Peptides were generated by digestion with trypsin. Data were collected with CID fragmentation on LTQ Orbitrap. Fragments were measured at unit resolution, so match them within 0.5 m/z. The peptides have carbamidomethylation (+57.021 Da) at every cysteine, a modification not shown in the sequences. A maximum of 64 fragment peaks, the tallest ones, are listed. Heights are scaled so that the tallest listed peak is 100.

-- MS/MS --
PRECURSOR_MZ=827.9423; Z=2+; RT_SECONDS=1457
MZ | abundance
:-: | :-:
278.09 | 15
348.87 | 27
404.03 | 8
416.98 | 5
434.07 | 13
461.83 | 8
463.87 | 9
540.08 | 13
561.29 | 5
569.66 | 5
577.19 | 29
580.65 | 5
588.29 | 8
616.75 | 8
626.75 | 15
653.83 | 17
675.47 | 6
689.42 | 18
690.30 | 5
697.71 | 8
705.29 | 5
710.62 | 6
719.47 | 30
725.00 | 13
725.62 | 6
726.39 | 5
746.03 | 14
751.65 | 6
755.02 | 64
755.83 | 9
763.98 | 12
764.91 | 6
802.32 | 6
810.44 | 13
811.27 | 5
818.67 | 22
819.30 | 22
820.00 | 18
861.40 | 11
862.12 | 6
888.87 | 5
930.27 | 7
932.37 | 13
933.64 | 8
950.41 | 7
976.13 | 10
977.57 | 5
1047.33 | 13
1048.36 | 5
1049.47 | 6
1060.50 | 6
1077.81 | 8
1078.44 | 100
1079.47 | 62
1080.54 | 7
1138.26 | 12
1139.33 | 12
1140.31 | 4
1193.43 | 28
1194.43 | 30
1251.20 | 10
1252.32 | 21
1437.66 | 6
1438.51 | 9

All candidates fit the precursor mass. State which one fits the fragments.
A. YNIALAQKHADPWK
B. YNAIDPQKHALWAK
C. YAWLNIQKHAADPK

B

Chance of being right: 99%
Annotation:
ion	m/z
b2	278.09
b3	348.87
y3	404.03
a4	434.07
b4	461.83
y9²⁺	540.08
b10²⁺	569.66
b5	577.19
y5	588.29
y11²⁺	653.83
y12²⁺	689.42
b12²⁺	719.47
y6	725.00
b13²⁺	755.02
b7	802.32
precursor-H2O²⁺	818.67
b8	930.27
b9-H2O	1049.47
y9-H2O	1060.50
y9	1078.44
y9+i	1079.47
b10	1138.26
y10	1193.43
b12	1437.66